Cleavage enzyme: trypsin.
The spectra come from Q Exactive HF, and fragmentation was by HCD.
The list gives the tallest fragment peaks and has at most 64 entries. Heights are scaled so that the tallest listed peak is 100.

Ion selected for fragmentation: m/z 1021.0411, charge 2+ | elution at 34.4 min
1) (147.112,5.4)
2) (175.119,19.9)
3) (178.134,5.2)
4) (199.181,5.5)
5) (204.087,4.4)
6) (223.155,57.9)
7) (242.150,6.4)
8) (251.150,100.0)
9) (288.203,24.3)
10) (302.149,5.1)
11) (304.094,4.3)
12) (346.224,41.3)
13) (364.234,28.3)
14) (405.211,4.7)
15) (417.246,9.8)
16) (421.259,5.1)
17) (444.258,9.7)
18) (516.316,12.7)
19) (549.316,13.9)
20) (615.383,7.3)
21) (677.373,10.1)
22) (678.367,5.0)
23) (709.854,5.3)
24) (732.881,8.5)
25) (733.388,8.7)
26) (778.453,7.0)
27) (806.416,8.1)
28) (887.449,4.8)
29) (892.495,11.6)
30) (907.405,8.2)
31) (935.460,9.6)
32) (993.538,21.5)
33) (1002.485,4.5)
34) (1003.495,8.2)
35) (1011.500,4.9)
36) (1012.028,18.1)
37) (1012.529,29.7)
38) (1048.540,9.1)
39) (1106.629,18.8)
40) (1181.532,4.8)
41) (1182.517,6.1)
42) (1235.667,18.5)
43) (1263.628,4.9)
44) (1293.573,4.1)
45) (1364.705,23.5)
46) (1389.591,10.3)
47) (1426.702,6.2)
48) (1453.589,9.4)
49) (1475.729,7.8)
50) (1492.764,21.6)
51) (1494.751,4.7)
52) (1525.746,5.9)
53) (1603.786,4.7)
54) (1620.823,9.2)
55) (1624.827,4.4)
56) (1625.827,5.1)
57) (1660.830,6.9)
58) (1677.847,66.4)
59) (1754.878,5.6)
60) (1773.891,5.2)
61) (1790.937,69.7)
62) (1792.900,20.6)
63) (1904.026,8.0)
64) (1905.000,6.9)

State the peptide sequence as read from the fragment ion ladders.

Taking the precursor at m/z 1021.0411 with its charge of 2+, we get a neutral mass of 2040.068 Da.

The y series is read from the C-terminus and starts from water plus a proton (19.018):
y1 175.119: +156.101 = R
y2 288.203: +113.084 = L/I
y3 417.246: +129.043 = E
y4 516.316: +99.070 = V
y5 615.383: +99.067 = V
y6 778.453: +163.070 = Y
y7 892.495: +114.042 = N
y8 993.538: +101.043 = T
y9 1106.629: +113.091 = L/I
y10 1235.667: +129.038 = E
y11 1364.705: +129.038 = E
y12 1492.764: +128.059 = Q
y13 1620.823: +128.059 = Q
y14 1677.847: +57.024 = G
y15 1790.937: +113.090 = L/I
y16 1904.026: +113.089 = L/I
The whole peptide (MH+) lies 137.05 above the last y ion, matching H

Here is the b series, read from the N-terminus and starting from a proton (1.007):
b2 251.150: +250.143 = possibly H + L/I
b3 364.234: +113.084 = L/I
b4 421.259: +57.025 = G
b5 549.316: +128.057 = Q
b6 677.373: +128.057 = Q
b7 806.416: +129.043 = E
b8 935.460: +129.044 = E
b9 1048.540: +113.080 = L/I
b11 1263.628: +215.088 = possibly N + T, or Q + S
b12 1426.702: +163.074 = Y
b14 1624.827: +198.125 = perhaps V + V
How far from the last b ion to MH+ minus water? 398.24 = a gap that this step does not resolve

The sequence assigned to this spectrum is HLIGQQEELTNYVVEIR, and its computed mass is 2040.064 Da. These steps cannot tell L from I.

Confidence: almost certain, 99%
Peak labels: y1 = 175.119, a2 = 223.155, b2 = 251.150, y2 = 288.203, b3-18 = 346.224, b3 = 364.234, y3 = 417.246, b4 = 421.259, y4 = 516.316, b5 = 549.316, y5 = 615.383, b6 = 677.373, y6 = 778.453, b7 = 806.416, y15-17(2+) = 887.449, y7 = 892.495, b8 = 935.460, y8 = 993.538, p-18(2+) = 1012.028, p-17(2+) = 1012.529, b9 = 1048.540, y9 = 1106.629, y10 = 1235.667, b11 = 1263.628, y11 = 1364.705, b12 = 1426.702, y12-17 = 1475.729, y12 = 1492.764, b13 = 1525.746, y13-17 = 1603.786, y13 = 1620.823, b14 = 1624.827, b14 isotope = 1625.827, y14-17 = 1660.830, y14 = 1677.847, y15-17 = 1773.891, y15 = 1790.937, y16 = 1904.026